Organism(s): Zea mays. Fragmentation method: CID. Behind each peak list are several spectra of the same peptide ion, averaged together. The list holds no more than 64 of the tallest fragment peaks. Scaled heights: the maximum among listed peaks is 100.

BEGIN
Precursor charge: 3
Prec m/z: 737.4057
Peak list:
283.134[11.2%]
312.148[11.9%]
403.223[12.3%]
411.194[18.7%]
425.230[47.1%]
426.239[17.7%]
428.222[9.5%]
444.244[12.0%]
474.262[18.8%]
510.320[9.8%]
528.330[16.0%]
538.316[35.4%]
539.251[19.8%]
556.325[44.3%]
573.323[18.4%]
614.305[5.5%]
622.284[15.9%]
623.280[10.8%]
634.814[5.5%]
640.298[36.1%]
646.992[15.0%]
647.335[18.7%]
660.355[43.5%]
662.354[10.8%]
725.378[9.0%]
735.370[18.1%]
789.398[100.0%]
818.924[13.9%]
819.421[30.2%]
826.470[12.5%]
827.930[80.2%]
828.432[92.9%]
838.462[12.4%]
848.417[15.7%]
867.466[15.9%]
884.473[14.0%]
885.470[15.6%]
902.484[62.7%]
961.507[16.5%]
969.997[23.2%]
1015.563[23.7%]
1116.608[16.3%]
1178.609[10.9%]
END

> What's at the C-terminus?
Lysine, i.e. K.

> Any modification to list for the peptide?
Negative.

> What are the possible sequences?
LDLTLPGQQQTLIESVANAAK
Confidence: 99%

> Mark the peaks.
- int. PGQ, 283.134
- y(4), 403.223
- int. PGQQ, 411.194
- b(4)-18, 425.230
- b(4)-18 M+1, 426.239
- y(5), 474.262
- a(5), 528.330
- b(5)-18, 538.316
- int. PGQQQ, 539.251
- b(5), 556.325
- y(6), 573.323
- int. PGQQQT, 640.298
- y(7), 660.355
- y(8), 789.398
- y(16)-18^2, 818.924
- y(16)-17^2, 819.421
- y(16)^2, 827.930
- y(16)^2 M+1, 828.432
- b(8), 838.462
- y(17)^2, 884.473
- y(9)-17, 885.470
- y(9), 902.484
- y(10), 1015.563
- y(11), 1116.608
- b(11)-17, 1178.609

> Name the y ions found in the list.
y4, y5, y6, y7, y8, y9, y10, y11, y16 and y17.

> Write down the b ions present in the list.
b5 and b8.

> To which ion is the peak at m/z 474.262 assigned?
The signal at m/z 474.262 corresponds to y(5), namely the last 5 residues (ANAAK), charge 1+.

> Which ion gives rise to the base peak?
Identity of m/z 789.398: y(8) - the last 8 residues (ESVANAAK), charge 1+.